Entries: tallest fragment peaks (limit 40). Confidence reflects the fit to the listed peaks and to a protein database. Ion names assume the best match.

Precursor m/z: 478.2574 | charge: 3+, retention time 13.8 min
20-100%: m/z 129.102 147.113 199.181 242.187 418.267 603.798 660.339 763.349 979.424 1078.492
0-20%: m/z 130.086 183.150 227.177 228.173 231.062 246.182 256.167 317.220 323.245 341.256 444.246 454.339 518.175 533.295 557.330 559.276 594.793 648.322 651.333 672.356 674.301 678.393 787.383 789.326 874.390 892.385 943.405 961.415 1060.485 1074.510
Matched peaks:
147.113,y1+ +K
246.182,y2+ +V
317.220,y3+ +A
418.267,y4+ +T
533.295,y5+ +D
648.322,y6+ +D
763.349,y7+ +D
892.385,y8+ +E
979.424,y9+ +S
1078.492,y10+ +V
603.798,y11++ +K
660.339,y12++ +L
227.177,b2+ +IL
454.339,b4+ +KV
129.102,y1-H2O+
130.086,y1-NH3+
228.173,y2-H2O+
961.415,y9-H2O+
1060.485,y10-H2O+
594.793,y11-H2O++
651.333,y12-H2O++
199.181,a2+
231.062,internal DD
242.187,internal LK
341.256,internal LKV
444.246,internal KVSE
Best hit: ILKVSEDDDTAVK (prob. 99%)
Modified residues: none
Theoretical neutral mass: 1431.7457 Da
Share of listed intensity explained: 90%
Backbone bonds with an ion: 12 of 12

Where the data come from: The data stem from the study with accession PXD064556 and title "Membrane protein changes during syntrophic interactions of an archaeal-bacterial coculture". Organisms in this study: Nitratidesulfovibrio vulgaris str. Hildenborough and Methanococcus maripaludis S2. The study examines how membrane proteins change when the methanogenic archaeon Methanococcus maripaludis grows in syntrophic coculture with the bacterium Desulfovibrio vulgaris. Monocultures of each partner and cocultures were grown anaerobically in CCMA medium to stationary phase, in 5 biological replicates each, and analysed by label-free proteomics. Conditions of this sample: treatment: monoculture; material: whole cells; medium: CCMA medium, anaerobic, 37 °C; time: stationary phase. The digestion used trypsin. Instrument = Orbitrap Exploris 480; fragmentation = HCD.